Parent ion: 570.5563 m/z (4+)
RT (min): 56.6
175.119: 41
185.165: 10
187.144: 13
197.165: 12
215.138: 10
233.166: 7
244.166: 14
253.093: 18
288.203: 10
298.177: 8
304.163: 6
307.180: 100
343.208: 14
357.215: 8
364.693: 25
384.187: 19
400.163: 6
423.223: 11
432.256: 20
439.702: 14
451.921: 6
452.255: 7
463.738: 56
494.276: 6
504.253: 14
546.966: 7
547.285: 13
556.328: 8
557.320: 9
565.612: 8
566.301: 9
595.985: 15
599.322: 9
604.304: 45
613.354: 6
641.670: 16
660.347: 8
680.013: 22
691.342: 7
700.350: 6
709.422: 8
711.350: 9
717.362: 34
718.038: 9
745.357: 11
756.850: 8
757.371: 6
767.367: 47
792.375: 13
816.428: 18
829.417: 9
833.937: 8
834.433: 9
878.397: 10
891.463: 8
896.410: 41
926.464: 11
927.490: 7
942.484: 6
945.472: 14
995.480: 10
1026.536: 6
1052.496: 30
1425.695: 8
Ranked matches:
- KIDHFLGDRPTATVN(+0.98)GGRPAR (0.99)
Molecular formula: C98H159N33O30
Calculated mass: 2278.1931 Da
Share of listed intensity explained: 40%
Bonds covered: 11 of 20
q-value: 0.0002
What each peak is: y1 = 175.12 | y6++ = 307.18 | y3 = 343.21 | b3 = 357.22 | y7++ = 364.69 | internal DHF = 400.16 | y13+++ = 451.92 | y13+++ 13C = 452.26 | b8++ = 463.74 | b4 = 494.28 | y16+++ = 546.97 | y5 = 556.33 | parent-NH3++++ = 566.30 | y17+++ = 595.99 | y12++ = 599.32 | y6 = 613.35 | y18+++ = 641.67 | y19+++ = 680.01 | y7-NH3 = 711.35 | b15++ = 833.94 | b15++ 13C = 834.43 | b8 = 926.46

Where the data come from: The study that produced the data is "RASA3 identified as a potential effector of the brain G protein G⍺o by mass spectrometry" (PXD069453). The origin of the sample is Mus musculus. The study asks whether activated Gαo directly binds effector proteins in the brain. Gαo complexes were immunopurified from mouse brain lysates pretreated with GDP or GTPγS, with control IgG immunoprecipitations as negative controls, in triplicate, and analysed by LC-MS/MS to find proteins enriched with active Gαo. Digestion: trypsin. Measured on Q Exactive Plus (HCD).